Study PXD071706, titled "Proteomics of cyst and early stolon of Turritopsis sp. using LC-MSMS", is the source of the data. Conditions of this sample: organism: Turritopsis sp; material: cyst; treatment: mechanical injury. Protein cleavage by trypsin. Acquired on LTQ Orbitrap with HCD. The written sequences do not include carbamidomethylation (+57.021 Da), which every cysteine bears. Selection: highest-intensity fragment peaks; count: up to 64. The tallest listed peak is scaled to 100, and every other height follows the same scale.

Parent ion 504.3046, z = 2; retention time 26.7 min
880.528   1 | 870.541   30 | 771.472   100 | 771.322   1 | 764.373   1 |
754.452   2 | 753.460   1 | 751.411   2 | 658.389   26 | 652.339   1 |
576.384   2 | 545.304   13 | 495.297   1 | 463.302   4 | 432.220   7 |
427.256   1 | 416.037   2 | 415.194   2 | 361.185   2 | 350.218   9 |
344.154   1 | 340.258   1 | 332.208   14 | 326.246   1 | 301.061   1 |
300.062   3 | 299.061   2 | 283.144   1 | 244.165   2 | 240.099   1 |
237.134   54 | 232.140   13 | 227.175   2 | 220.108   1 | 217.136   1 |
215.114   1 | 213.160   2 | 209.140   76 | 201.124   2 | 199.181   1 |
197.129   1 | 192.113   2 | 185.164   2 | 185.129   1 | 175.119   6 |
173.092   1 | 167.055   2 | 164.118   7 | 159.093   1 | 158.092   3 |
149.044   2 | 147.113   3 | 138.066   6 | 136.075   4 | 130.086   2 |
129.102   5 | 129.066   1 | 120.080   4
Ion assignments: none
Sequences that fit: unassigned
Precursor neutral mass: 1006.595 Da